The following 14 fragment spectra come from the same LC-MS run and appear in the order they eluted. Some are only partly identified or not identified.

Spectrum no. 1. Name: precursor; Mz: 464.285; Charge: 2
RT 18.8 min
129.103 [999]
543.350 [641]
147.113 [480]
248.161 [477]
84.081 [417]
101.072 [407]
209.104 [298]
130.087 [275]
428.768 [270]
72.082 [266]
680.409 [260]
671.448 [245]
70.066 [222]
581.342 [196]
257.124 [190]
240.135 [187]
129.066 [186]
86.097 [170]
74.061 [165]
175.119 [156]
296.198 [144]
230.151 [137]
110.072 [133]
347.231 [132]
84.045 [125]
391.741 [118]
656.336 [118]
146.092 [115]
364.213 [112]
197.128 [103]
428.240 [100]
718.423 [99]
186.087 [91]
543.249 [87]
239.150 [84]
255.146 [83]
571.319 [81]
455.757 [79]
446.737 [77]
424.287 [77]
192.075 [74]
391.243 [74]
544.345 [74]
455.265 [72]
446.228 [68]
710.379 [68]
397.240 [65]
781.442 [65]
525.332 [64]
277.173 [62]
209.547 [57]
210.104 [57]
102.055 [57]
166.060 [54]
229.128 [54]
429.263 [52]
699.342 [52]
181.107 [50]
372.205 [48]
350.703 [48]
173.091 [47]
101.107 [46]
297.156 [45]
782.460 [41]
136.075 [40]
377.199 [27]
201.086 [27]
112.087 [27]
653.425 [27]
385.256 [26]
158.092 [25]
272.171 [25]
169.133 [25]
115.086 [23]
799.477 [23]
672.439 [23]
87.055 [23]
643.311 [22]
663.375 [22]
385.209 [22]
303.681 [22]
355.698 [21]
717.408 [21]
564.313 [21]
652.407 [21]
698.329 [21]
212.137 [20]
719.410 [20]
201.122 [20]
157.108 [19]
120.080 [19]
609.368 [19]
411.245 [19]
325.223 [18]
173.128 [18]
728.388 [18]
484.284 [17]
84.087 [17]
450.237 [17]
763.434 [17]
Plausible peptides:
1. AGQKPVVTK (confidence 0.99)
Intensity explained: 64% | Bond coverage: 7 of 8 | Neutral mass: 926.555 Da
Assignments: imm. P 70.066, imm. V 72.082, imm. T 74.061, imm. Q-NH3 84.045, imm. K-NH3 84.081, a_2 101.072, imm. K 101.107, b_2 129.066, y_1-H2O 129.103, y_1-NH3 130.087, y_1 147.113, int(GQ-CO) 158.092, int(PV-CO) 169.133, int(VT-CO) 173.128, int(GQ) 186.087, int(PV) 197.128, int(VT) 201.122, a_3 229.128, y_2-H2O 230.151, y_2 248.161, b_3 257.124, int(PVV) 296.198, int(KPV) 325.223, y_3 347.231, y_7-NH3++ 391.741, y_8++ 428.768, y_5-H2O 525.332, y_5 543.350, b_6-NH3 564.313, b_6 581.342, b_7-NH3 663.375, y_6 671.448, b_7 680.409

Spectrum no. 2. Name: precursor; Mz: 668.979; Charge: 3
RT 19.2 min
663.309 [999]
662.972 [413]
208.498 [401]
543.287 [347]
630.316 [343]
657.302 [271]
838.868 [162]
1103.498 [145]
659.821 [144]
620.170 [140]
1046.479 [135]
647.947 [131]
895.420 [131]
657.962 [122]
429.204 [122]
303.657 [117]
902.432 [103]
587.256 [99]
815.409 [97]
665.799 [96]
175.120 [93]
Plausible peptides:
1. QSLGHGQH(+57.02)GSGSGQSPSPSR (confidence 0.20)
2. QSLGH(+57.02)GQHGSGSGQSPSPSR (confidence 0.20)
3. something else (confidence 0.60)
Too few site-determining ions to place the modification firmly.
Neutral mass: 2003.915 Da
Assignments (first sequence): y_1 175.120, y_4-NH3 429.204, y_5 543.287, b_12-NH3++ 587.256, y_6 630.316, precursor-H2O+++ 662.972, precursor-NH3+++ 663.309, y_8 815.409, y_17++ 838.868, y_18++ 895.420, b_8 902.432, b_10 1046.479, b_11 1103.498

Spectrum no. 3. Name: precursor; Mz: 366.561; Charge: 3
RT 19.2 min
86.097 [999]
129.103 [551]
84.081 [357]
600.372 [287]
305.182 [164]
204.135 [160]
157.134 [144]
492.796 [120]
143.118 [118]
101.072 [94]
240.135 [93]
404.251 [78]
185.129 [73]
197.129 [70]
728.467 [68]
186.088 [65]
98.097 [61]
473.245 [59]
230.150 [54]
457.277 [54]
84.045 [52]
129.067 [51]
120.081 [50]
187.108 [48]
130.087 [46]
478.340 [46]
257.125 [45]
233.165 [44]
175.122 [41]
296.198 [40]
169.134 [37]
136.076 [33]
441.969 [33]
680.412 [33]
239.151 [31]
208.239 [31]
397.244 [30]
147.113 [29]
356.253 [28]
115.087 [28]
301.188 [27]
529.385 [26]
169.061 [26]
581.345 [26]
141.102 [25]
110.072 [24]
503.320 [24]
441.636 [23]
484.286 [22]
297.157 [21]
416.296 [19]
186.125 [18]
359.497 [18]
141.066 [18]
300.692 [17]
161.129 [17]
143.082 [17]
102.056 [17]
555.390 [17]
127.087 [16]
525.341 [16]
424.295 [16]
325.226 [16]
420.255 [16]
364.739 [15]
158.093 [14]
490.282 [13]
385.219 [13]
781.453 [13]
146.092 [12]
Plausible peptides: no confident match
Neutral mass: 1096.661 Da

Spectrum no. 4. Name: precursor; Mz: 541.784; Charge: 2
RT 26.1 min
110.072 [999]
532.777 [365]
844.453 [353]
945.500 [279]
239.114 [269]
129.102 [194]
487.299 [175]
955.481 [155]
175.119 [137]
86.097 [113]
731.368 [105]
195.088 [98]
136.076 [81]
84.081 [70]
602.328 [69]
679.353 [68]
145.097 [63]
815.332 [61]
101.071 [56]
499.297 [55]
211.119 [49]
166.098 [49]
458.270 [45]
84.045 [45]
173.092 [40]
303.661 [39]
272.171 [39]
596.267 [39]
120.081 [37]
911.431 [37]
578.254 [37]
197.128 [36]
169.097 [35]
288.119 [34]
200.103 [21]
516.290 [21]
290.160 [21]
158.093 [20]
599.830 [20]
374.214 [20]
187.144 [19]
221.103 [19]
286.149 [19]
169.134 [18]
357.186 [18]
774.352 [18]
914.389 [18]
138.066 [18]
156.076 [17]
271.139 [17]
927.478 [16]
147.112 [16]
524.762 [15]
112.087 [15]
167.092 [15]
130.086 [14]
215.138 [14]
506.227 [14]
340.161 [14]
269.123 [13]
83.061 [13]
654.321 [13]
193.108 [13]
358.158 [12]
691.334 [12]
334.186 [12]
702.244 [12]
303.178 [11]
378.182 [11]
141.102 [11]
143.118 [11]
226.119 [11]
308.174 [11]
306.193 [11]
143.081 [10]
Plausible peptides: none found
Neutral mass: 1081.553 Da

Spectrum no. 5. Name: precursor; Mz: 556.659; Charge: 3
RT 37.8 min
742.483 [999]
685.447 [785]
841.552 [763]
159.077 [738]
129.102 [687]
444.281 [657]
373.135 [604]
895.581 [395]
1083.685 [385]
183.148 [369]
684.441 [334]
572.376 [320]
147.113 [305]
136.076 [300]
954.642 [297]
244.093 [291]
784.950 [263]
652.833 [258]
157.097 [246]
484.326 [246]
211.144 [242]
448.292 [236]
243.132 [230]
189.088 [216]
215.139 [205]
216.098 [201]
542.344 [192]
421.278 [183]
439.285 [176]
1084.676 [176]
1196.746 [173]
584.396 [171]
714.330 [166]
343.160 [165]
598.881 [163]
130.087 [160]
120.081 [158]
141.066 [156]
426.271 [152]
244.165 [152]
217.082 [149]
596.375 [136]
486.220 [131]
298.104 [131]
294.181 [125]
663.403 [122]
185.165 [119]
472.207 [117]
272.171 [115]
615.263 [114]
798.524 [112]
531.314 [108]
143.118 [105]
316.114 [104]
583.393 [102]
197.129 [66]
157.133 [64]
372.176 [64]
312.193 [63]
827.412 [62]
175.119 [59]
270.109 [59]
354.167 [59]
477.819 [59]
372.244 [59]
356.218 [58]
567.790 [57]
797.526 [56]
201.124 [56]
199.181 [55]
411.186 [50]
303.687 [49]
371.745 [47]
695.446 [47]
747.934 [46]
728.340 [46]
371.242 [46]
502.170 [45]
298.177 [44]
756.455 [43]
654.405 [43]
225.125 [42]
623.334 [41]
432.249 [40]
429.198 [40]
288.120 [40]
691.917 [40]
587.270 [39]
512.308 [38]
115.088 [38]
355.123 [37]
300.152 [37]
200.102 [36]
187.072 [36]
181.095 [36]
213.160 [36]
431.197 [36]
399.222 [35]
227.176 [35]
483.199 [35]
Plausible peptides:
1. VGE(+57.02)EIEIVGIKPTVK (confidence 0.70)
2. something else (confidence 0.30)
Neutral mass: 1666.955 Da
Assignments: a_2 129.102, y_1-NH3 130.087, y_1 147.113, b_2 157.097, int(IV-CO) 185.165, int(TV) 201.124, int(IV) 213.160, int(EI-CO) 215.139, int(GE(+57.02)-CO) 216.098, int(EI-H2O) 225.125, int(EI) 243.132, int(GE(+57.02)) 244.093, int(E(+57.02)E-CO) 288.120, int(E(+57.02)E-H2O) 298.104, int(PTV) 298.177, int(E(+57.02)E) 316.114, b_3 343.160, int(EIE-H2O) 354.167, int(GE(+57.02)E-H2O) 355.123, int(IEI) 356.218, y_7++ 371.745, int(EIE) 372.176, int(GE(+57.02)E) 373.135, int(EIVG) 399.222, int(E(+57.02)EI-H2O) 411.186, y_8++ 421.278, y_4-H2O 426.271, int(E(+57.02)EI) 429.198, y_4 444.281, b_4 472.207, y_9++ 477.819, int(GE(+57.02)EI) 486.220, y_10++ 542.344, y_5 572.376, y_11++ 598.881, y_12-H2O++ 654.405, y_12++ 663.403, b_6 714.330, y_7 742.483, y_13-NH3++ 747.934, y_14++ 784.950, b_7 827.412, y_8 841.552, y_9 954.642, y_10 1083.685, y_11 1196.746

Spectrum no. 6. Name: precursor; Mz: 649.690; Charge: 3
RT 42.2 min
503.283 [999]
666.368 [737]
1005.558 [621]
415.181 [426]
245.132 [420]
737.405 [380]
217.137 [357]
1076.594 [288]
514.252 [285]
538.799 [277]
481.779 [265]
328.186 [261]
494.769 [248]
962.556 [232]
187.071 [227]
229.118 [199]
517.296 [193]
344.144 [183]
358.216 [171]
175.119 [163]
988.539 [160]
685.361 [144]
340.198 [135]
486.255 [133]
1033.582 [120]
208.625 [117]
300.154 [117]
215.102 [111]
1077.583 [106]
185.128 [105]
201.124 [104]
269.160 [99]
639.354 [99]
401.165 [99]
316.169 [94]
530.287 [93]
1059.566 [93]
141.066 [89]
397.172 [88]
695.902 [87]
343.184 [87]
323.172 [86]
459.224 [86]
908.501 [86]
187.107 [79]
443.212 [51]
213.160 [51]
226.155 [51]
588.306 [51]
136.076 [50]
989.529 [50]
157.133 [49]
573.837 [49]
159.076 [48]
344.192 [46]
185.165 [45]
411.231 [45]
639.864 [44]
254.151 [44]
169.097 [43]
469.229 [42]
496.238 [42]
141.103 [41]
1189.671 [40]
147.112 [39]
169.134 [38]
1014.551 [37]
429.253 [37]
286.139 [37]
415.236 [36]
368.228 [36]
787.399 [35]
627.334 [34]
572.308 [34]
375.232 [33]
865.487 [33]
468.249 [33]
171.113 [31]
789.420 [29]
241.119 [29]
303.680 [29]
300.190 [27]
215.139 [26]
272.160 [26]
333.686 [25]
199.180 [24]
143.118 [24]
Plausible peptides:
1. ADLDVIMIAPK(+43.01)APGHTVR (confidence 0.90)
Intensity explained: 75% | Bond coverage: 13 of 17 | Neutral mass: 1946.048 Da
Assignments: int(AP-CO) 141.103, int(IA-CO) 157.133, a_2 159.076, int(AP) 169.097, y_1 175.119, int(IA) 185.128, int(VI-CO) 185.165, b_2 187.071, int(DV-CO) 187.107, int(TV) 201.124, int(VI) 213.160, int(DV) 215.102, int(IM-CO) 217.137, int(DL) 229.118, int(IM) 245.132, int(PK(+43.01)) 269.160, a_3 272.160, b_3 300.154, int(MIA) 316.169, int(LDV) 328.186, y_6++ 333.686, int(APK(+43.01)) 340.198, int(DLD) 344.144, int(IMI) 358.216, y_3 375.232, b_4-H2O 397.172, b_4 415.181, int(IMIA) 429.253, int(DLDV) 443.212, int(DVIM) 459.224, a_5 486.255, y_9-NH3++ 494.769, b_5-H2O 496.238, y_9++ 503.283, b_5 514.252, y_10-NH3++ 530.287, y_10++ 538.799, b_6 627.334, y_6 666.368, y_7 737.405, y_8 908.501, y_9-NH3 988.539, y_9 1005.558, y_10-NH3 1059.566, y_10 1076.594, y_11 1189.671

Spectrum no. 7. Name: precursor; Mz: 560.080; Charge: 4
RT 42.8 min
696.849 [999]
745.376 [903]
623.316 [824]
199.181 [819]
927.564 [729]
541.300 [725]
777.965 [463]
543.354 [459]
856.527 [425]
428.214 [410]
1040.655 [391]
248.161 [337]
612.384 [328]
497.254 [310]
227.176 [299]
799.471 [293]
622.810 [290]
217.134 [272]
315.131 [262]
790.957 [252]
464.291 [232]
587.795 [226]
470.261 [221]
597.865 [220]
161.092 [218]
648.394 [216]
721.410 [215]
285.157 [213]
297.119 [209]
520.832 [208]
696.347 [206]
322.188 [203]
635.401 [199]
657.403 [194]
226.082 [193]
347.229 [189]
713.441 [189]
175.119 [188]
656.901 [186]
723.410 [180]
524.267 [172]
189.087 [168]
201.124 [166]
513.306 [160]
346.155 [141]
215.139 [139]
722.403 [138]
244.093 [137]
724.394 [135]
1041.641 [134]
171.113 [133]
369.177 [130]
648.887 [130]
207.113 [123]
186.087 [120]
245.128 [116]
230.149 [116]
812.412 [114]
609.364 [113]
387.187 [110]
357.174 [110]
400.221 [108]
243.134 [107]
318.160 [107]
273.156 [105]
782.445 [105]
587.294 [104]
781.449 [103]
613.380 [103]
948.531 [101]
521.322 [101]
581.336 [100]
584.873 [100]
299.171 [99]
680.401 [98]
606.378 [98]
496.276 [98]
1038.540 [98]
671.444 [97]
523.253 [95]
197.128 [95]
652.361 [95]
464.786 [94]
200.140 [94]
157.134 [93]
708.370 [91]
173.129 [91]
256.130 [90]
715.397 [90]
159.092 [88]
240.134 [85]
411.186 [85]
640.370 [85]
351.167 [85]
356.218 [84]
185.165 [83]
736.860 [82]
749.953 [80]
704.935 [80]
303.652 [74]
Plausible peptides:
1. IIENAVGDLTK(+43.01)IAGQKPVVTK (confidence 0.90)
Intensity explained: 44% | Bond coverage: 15 of 20 | Neutral mass: 2236.291 Da
Assignments: a_2 199.181, y_4-NH3++ 215.139, b_2 227.176, y_2-H2O 230.149, y_2 248.161, int(NAV) 285.157, int(ENA-H2O) 297.119, int(ENA) 315.131, y_3 347.229, b_3 356.218, int(GDLT) 387.187, int(IENA) 428.214, y_9++ 464.291, b_4 470.261, a_5 513.306, y_10++ 520.832, b_5-NH3 524.267, b_5 541.300, y_5 543.354, y_11-NH3++ 597.865, y_11++ 606.378, b_6 640.370, y_12-NH3++ 648.394, y_12++ 656.901, y_12++ iso1 657.403, y_6 671.444, y_13-NH3++ 704.935, y_13++ 713.441, y_15-NH3++ 790.957, y_15++ 799.471, b_8 812.412, y_8 856.527, y_9 927.564, y_10 1040.655

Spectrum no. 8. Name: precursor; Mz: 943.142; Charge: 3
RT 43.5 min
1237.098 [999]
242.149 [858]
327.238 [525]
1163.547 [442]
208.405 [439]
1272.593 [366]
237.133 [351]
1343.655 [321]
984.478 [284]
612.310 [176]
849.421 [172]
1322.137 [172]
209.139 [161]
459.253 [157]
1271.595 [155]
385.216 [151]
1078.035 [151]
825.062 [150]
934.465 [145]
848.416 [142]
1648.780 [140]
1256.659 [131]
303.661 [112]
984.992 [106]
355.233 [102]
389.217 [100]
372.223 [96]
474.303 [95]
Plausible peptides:
1. ALGIFGDSVTTDH(+57.02)ISPAGSIKEDSPAGK (confidence 0.25)
2. ALGIFGDSVTTD(+57.02)HISPAGSIKEDSPAGK (confidence 0.10)
3. something else (confidence 0.65)
Too few site-determining ions to place the modification firmly.
Neutral mass: 2826.404 Da
Assignments (first sequence): b_3 242.149, a_4 327.238, b_4 355.233, y_4 372.223, y_5 459.253, y_19++ 984.478, y_23++ 1163.547, y_24++ 1237.098, y_13 1256.659, y_26++ 1322.137, y_14 1343.655

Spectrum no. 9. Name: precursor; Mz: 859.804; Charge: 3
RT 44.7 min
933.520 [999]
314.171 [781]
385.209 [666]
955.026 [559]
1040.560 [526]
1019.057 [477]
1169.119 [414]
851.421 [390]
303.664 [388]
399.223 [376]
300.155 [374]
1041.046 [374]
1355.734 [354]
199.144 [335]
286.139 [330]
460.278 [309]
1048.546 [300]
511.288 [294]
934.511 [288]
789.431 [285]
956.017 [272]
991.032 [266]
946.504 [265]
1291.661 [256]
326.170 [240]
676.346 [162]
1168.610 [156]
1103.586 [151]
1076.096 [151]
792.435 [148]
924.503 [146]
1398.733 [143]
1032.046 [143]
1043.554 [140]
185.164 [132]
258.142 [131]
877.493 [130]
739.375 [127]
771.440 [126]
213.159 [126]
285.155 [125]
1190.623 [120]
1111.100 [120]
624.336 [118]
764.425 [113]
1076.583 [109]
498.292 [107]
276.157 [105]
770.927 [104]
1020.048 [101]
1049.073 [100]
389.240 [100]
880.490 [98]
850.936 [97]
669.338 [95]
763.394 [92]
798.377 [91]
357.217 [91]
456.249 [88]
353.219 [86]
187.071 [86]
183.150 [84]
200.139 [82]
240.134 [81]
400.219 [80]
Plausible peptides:
1. VVDALGNPIDGK(+43.01)GPVNAKLTDAIEK (confidence 0.85)
2. something else (confidence 0.15)
Intensity explained: 45% | Bond coverage: 12 of 24 | Neutral mass: 2576.390 Da
Assignments: b_2 199.144, y_2-H2O 258.142, y_2 276.157, int(LGN) 285.155, int(VDA) 286.139, int(DAL) 300.155, b_3 314.171, int(PID) 326.170, b_4 385.209, y_3 389.240, int(VDAL) 399.223, y_4 460.278, b_5 498.292, y_6 676.346, y_7-H2O 771.440, y_7 789.431, y_15++ 792.435, y_18-NH3++ 946.504, y_18++ 955.026, y_20-NH3++ 1032.046, y_20++ 1040.560, y_13 1355.734

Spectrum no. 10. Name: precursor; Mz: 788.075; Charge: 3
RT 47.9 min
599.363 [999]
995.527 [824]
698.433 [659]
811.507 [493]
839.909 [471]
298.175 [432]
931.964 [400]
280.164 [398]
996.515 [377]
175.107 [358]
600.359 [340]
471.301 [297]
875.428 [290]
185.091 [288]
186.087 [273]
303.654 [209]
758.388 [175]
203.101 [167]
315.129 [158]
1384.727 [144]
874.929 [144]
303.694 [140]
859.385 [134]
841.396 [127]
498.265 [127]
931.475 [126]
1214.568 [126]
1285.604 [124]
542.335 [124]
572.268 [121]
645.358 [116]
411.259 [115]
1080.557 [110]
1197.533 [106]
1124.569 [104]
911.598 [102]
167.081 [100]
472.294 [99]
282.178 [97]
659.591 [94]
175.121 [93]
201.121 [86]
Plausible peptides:
1. TTPSIIAYMDDN(+0.98)EVLVGAPAKR (confidence 0.90)
Intensity explained: 60% | Bond coverage: 12 of 21 | Neutral mass: 2361.203 Da
Assignments: a_2 175.107, y_1 175.121, b_2-H2O 185.091, b_2 203.101, int(PSI-H2O) 280.164, int(PSI) 298.175, int(PSII) 411.259, y_4 471.301, y_5 542.335, y_6 599.363, int(PSIIAY) 645.358, y_7 698.433, y_14++ 758.388, y_8 811.507, y_15++ 839.909, y_16++ 875.428, y_17++ 931.964, y_20++ 1080.557, y_13 1384.727

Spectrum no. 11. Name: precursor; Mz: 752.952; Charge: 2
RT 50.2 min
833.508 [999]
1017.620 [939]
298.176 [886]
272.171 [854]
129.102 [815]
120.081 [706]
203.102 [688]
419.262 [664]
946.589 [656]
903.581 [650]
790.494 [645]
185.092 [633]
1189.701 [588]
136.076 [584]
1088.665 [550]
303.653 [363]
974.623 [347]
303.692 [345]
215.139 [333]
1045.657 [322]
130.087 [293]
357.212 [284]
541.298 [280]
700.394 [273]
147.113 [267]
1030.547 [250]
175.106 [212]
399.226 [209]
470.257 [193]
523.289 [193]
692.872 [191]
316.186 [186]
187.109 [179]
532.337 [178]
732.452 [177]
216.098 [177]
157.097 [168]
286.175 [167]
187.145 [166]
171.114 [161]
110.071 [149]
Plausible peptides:
1. TTLTAAITTVLTK(+43.01)K (confidence 0.90)
Intensity explained: 61% | Bond coverage: 10 of 13 | Neutral mass: 1503.889 Da
Assignments: y_1-H2O 129.102, y_1-NH3 130.087, y_1 147.113, a_2 175.106, b_2-H2O 185.092, int(TL-CO) 187.145, b_2 203.102, int(TL) 215.139, int(LTA) 286.175, b_3-H2O 298.176, b_3 316.186, int(LTAA) 357.212, b_4-H2O 399.226, y_3 419.262, b_5-H2O 470.257, y_4 532.337, b_6-H2O 541.298, y_6 732.452, y_7 833.508, y_8 946.589, y_9 1017.620, y_10 1088.665, y_11 1189.701

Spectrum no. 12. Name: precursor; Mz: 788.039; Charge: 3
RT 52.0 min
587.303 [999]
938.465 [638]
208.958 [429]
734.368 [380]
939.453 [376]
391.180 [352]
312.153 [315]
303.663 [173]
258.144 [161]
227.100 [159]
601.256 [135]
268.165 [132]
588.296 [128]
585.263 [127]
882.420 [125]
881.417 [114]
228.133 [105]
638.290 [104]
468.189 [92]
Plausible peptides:
1. ATIANMAPEYGATMGFFPVDEK isolated at M+2 (confidence 0.60)
2. something else (confidence 0.40)
Neutral mass: 2361.095 Da (M+2 peak)
Assignments: int(PE) 227.100, y_2-H2O 258.144, b_3-H2O 268.165, int(PVD) 312.153, y_3 391.180, b_6-NH3 585.263, y_5 587.303, y_6 734.368, b_9-H2O 881.417, b_9-H2O iso1 882.420, y_8 938.465

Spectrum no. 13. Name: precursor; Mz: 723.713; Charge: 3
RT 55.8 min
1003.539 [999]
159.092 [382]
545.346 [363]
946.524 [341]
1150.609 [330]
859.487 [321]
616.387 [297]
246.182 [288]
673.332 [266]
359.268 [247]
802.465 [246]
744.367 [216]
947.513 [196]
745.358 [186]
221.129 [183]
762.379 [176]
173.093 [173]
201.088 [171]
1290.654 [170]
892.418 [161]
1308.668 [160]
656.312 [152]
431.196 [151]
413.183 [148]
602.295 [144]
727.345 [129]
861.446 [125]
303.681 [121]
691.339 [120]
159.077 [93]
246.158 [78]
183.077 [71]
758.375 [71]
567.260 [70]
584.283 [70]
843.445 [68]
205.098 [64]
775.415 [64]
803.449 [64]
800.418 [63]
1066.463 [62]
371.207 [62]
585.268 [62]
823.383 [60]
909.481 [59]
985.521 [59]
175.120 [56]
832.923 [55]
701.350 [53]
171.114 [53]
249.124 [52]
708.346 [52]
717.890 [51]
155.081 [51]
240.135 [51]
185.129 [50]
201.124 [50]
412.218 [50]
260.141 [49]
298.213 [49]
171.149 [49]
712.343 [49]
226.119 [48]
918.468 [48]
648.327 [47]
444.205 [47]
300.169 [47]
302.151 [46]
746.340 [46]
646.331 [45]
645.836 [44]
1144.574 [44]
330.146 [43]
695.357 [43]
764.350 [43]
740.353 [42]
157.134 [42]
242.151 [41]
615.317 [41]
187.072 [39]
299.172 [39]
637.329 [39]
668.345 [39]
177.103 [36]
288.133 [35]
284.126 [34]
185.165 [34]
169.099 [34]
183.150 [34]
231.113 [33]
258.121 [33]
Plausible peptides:
1. EAFSK(+57.02)AAVGTFGSGWAWLVK (confidence 0.65)
2. something else (confidence 0.35)
Neutral mass: 2168.117 Da
Assignments: int(GT) 159.077, imm. W 159.092, int(AV) 171.114, a_2 173.093, int(FG-CO) 177.103, b_2-H2O 183.077, b_2 201.088, int(FG) 205.098, int(TF-CO) 221.129, int(TF-H2O) 231.113, int(AAV) 242.151, y_2 246.182, int(TF) 249.124, int(AAVG) 299.172, b_3-H2O 330.146, y_3 359.268, int(AWL) 371.207, int(WAW) 444.205, y_4 545.346, b_5-H2O 602.295, y_5 616.387, y_12-H2O++ 645.836, y_12-NH3++ 646.331, b_6-H2O 673.332, b_6 691.339, b_7-H2O 744.367, b_7-NH3 745.358, b_7 762.379, y_15++ 775.415, y_6 802.465, b_8-H2O 843.445, y_7 859.487, b_8 861.446, b_9 918.468, y_8 946.524, y_9-H2O 985.521, y_9 1003.539, y_10 1150.609, y_12-H2O 1290.654, y_12 1308.668

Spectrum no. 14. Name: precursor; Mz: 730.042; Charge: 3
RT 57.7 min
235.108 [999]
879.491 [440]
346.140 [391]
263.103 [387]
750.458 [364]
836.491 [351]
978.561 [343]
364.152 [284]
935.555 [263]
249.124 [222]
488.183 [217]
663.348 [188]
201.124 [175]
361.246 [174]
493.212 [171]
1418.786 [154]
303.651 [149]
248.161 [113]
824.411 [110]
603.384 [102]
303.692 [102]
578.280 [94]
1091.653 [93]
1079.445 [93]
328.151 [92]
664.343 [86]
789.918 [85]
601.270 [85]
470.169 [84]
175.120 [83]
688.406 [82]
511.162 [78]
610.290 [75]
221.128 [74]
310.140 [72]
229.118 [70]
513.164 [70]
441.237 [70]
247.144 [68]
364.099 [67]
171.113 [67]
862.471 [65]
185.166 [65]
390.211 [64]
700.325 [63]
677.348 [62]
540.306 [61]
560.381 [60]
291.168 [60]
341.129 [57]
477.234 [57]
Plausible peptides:
1. DFTFVC(+57.02)PTEIVEFAK(+43.01)LTK (confidence 0.90)
Intensity explained: 70% | Bond coverage: 11 of 17 | Neutral mass: 2187.104 Da
Assignments: int(VE-CO) 201.124, int(FT-CO) 221.128, int(VE) 229.118, a_2 235.108, int(FV) 247.144, y_2 248.161, int(FT) 249.124, b_2 263.103, int(PTE-H2O) 310.140, int(PTE) 328.151, b_3-H2O 346.140, y_3 361.246, b_3 364.152, int(FAK(+43.01)) 390.211, int(PTEI) 441.237, int(C(+57.02)PTE) 488.183, b_4-H2O 493.212, int(PTEIV) 540.306, y_5 603.384, b_5 610.290, y_6 750.458, y_13++ 789.918, y_7-NH3 862.471, y_7 879.491, y_8 978.561, b_9-H2O 1079.445, y_9 1091.653, y_12 1418.786

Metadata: The sample is from Burkholderia sp. H5.7(2011). Experimental condition: strain: SRS-46; genome: SAMN08567954; material: cells; treatment: uranyl nitrate; dose: 1000 µM uranium; time: 1 day; medium: 4 M medium with 0.04% yeast extract. Proteins were subjected to digestion with trypsin. Acquisition was done on Q Exactive.